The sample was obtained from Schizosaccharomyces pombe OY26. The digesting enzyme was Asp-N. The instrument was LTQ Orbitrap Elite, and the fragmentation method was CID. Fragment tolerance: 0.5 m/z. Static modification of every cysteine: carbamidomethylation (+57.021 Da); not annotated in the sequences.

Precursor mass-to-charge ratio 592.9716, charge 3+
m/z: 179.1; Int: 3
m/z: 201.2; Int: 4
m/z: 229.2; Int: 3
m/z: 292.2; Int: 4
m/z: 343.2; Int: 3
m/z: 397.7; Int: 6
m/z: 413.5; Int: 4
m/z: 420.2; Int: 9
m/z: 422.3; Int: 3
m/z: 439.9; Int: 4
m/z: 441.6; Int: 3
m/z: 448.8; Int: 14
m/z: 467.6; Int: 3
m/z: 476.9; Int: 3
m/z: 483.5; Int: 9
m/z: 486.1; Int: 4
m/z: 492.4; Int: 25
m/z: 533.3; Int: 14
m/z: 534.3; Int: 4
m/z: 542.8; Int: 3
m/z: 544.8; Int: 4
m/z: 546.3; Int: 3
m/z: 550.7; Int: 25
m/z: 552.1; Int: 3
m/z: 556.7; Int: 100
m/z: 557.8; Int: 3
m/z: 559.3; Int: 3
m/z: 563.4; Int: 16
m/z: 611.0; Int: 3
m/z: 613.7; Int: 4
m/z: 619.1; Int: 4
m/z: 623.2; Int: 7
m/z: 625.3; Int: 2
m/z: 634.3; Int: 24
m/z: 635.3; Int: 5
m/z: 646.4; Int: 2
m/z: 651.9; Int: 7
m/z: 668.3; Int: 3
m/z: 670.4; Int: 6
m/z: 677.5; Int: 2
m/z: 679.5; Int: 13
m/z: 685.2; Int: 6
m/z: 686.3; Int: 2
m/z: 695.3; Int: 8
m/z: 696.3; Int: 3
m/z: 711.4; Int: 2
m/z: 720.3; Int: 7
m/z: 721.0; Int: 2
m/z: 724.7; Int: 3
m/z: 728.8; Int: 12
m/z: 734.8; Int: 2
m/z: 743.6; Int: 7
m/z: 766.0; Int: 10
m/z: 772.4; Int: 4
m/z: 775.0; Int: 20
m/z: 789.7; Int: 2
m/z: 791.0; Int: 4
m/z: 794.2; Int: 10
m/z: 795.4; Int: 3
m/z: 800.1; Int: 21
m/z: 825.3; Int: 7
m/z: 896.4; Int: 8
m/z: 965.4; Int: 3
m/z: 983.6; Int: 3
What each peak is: 179.1 (y1); 420.2 (y3); 533.3 (y4); 634.3 (y5); 794.2 (y6); 646.4 (y11(2+)); 775.0 (y13(2+)); 229.2 (b2); 486.1 (b4); 825.3 (b7); 896.4 (b8); 448.8 (b8(2+)); 983.6 (b9); 492.4 (b9(2+)); 679.5 (b12(2+)); 800.1 (b14(2+)); 766.0 (y13-H2O(2+)); 563.4 (b10-H2O(2+)); 483.5 (y12(3+) or b9-H2O(2+)); 534.3 (y4 isotope); 635.3 (y5 isotope); 795.4 (y6 isotope)
Best hit: DLTRPLEASCTLKLC [confident]
Mass error: +1.1 ppm
Intensity explained: 44%
Backbone bonds with an ion: 9 of 14
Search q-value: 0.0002
Precursor neutral mass: 1775.893 Da
Residues the ladder does not order: D1-L2, T3-R4, P5-E7, K13-L14